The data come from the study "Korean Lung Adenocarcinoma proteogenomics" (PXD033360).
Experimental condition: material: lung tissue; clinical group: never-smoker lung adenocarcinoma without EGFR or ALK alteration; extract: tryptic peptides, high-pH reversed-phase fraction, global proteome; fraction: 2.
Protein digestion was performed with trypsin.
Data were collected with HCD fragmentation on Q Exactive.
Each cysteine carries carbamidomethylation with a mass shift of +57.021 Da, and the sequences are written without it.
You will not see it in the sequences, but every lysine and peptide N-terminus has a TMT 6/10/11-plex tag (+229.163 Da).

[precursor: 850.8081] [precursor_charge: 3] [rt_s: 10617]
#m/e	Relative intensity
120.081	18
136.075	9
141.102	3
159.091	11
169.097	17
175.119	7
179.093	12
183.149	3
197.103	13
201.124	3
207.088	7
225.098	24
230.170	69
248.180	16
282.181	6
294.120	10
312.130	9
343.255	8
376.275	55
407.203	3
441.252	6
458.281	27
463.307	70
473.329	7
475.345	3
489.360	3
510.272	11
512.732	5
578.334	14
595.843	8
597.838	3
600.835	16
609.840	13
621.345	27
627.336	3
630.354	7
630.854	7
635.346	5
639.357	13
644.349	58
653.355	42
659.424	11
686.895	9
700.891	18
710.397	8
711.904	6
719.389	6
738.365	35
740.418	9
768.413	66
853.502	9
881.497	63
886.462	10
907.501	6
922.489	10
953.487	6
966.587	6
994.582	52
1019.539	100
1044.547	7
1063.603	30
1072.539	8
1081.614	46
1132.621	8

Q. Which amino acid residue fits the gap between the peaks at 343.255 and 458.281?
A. Delta = 115.026; match: aspartate (D) (residue mass 115.027).

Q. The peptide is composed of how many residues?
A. The peptide has 18 residues.

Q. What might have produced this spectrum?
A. LDYFLLSHSLLPALCDSK [0.99]

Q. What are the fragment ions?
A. 120.081 -> immonium F, 136.075 -> immonium Y, 141.102 -> PA-CO internal, 169.097 -> PA internal, 197.103 -> SH-CO internal, 201.124 -> LS internal, 207.088 -> SH-H2O internal, 225.098 -> SH internal, 230.170 -> whole tag, 282.181 -> LPA internal, 294.120 -> SHS-H2O internal, 312.130 -> SHS internal, 343.255 -> b1, 376.275 -> y1, 458.281 -> b2, 463.307 -> y2, 510.272 -> y7 2+, 578.334 -> y3, 600.835 -> b8-H2O 2+, 609.840 -> b8 2+, 621.345 -> b3, 644.349 -> b9-H2O 2+, 653.355 -> b9 2+, 700.891 -> b10-H2O 2+, 738.365 -> y4, 740.418 -> a4, 768.413 -> b4, 853.502 -> a5, 881.497 -> b5, 922.489 -> y6, 966.587 -> a6, 994.582 -> b6, 1019.539 -> y7, 1044.547 -> b16 2+, 1063.603 -> b7-H2O, 1081.614 -> b7, 1132.621 -> y8

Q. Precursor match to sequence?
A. Theoretical m/z 850.8063; mass error +2.2 ppm.

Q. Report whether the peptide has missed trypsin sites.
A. Count: 0.

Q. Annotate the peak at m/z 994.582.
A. m/z 994.582 is b6: the first 6 residues (LDYFLL), charge 1+.